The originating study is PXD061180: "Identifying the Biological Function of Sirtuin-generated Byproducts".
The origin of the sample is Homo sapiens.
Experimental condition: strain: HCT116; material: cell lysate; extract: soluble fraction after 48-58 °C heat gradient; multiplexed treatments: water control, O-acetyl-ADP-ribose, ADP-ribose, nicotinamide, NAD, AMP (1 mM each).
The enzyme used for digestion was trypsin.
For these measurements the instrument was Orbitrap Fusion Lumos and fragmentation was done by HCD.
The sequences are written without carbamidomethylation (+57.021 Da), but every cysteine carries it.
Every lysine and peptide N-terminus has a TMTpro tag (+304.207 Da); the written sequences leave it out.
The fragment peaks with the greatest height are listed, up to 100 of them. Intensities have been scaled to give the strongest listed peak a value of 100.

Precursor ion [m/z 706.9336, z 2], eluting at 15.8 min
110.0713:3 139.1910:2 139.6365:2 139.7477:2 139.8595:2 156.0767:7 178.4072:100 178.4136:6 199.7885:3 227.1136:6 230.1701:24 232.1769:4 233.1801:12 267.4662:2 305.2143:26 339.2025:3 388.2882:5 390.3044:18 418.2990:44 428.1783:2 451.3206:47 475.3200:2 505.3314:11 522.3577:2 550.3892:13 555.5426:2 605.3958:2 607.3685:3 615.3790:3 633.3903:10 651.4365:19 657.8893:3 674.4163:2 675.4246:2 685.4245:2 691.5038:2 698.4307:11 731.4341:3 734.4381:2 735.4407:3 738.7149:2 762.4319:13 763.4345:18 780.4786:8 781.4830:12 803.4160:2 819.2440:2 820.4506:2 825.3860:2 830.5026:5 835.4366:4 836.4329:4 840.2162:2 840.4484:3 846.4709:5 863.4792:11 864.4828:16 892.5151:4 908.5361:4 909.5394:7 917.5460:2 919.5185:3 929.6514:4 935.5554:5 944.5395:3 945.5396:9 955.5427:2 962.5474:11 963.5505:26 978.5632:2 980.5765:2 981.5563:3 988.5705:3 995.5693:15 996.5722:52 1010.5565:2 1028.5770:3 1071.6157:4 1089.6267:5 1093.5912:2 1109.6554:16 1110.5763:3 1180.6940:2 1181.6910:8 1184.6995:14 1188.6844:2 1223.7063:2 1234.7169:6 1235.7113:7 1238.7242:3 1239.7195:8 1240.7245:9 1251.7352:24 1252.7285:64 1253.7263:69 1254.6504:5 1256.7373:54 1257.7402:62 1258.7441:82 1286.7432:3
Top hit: ISQETVK
Reliability: 0.99
Modifications: only the fixed ones | Molecular formula: C50[13C]14H111N11[15N]4O19 | Calculated mass: 1411.8532 Da | Explained intensity: 23% | Bonds covered: 6 of 6 | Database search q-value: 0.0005 | Source protein: Coiled-coil domain-containing protein 91 (CCDC91, Q7Z6B0) | Location: 365-371 | Protein's organism: Homo sapiens | Precursor neutral mass: 1411.853 Da | Order taken from the database: none
Interpreted peaks: 305.2143 intact tag, 390.3044 a(1), 418.2990 b(1), 451.3206 y(1), 505.3314 b(2), 550.3892 y(2), 605.3958 a(3), 615.3790 b(3)-H2O, 633.3903 b(3), 651.4365 y(3), 734.4381 a(4), 762.4319 b(4), 780.4786 y(4), 863.4792 b(5), 908.5361 y(5), 944.5395 b(6)-H2O, 962.5474 b(6), 995.5693 y(6)